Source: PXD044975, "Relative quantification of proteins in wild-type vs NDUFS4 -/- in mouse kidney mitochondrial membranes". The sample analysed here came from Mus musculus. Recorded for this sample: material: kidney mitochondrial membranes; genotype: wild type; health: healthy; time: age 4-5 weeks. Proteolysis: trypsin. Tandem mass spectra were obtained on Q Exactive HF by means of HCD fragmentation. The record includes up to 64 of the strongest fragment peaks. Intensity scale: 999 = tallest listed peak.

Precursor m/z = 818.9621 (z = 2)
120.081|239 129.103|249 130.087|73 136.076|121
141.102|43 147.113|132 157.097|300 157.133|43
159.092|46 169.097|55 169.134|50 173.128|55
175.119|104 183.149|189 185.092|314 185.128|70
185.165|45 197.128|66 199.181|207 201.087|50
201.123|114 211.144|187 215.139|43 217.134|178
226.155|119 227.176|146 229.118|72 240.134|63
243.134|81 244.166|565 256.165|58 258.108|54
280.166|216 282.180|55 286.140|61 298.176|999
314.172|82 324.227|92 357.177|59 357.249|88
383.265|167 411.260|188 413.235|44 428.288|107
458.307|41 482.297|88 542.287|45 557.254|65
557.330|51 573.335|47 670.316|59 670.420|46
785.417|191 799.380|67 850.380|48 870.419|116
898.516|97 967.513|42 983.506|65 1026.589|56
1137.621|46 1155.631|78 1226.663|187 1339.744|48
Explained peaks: 129.103 y1-H2O+, 130.087 y1-NH3+, 147.113 y1+, 157.097 a2+, 157.133 internal IA-CO, 183.149 internal PL-CO, 185.092 b2+, 185.128 internal IA, 199.181 internal LI-CO, 201.087 internal AE, 201.123 internal EV-CO, 211.144 internal PL, 215.139 internal LE-CO, 226.155 y2-H2O+, 227.176 internal LI, 229.118 internal EV, 243.134 internal LE, 244.166 y2+, 258.108 internal EQ, 280.166 b3-H2O+, 282.180 internal ALP, 298.176 b3+, 314.172 internal IAE, 324.227 internal PLI, 357.177 internal QEV, 357.249 y3+, 383.265 a4+, 411.260 b4+, 428.288 y4+, 482.297 b5+, 557.330 y5+, 670.420 y6+, 898.516 y8+, 967.513 b9+, 1026.589 y9+, 1137.621 y10-H2O+, 1155.631 y10+, 1226.663 y11+, 1339.744 y12+
Suggested sequence: SPLIAEQEVLEALPK
Match probability: 0.99
PTMs: none
Intensity explained: 75%
Cleavages seen: 12 of 14
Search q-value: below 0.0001
Species: Mus musculus
Cleavage: one end was not made by the enzyme